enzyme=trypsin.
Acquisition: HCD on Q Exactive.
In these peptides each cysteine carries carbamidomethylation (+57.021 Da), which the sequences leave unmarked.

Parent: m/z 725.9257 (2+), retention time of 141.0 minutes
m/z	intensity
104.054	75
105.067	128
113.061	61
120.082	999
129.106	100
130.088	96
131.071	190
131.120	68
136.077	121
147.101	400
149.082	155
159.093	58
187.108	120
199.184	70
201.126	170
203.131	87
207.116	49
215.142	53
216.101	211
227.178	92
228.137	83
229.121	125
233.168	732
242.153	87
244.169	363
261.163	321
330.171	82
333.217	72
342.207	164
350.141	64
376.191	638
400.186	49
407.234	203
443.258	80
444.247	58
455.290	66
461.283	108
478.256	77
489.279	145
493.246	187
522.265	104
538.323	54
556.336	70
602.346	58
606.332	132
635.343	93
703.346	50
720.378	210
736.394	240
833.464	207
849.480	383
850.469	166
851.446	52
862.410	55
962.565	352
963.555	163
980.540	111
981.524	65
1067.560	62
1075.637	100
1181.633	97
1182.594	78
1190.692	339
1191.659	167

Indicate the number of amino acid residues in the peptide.
Number of residues: 12.

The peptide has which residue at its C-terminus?
Lysine (K).

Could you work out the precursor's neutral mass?
1449.837 Da [(m/z − 1.00728) × 2].

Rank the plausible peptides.
FLDILLTLDYPK 99%

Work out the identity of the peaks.
imm(F) at 120.082, y1-NH3 at 130.088, imm(Y) at 136.077, int(IL-CO) at 199.184, int(LD-CO) at 201.126, int(LT) at 215.142, int(IL) at 227.178, int(LD) at 229.121, a2 at 233.168, y2 at 244.169, b2 at 261.163, int(TLD) at 330.171, int(LDI) at 342.207, b3 at 376.191, y3 at 407.234, int(LTLD) at 443.258, int(LDIL) at 455.290, a4 at 461.283, b4 at 489.279, y4 at 522.265, y9(2+) at 538.323, y5 at 635.343, y6 at 736.394, y7 at 849.480, y8 at 962.565, y9 at 1075.637, y10 at 1190.692

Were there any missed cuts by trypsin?
Count: 0.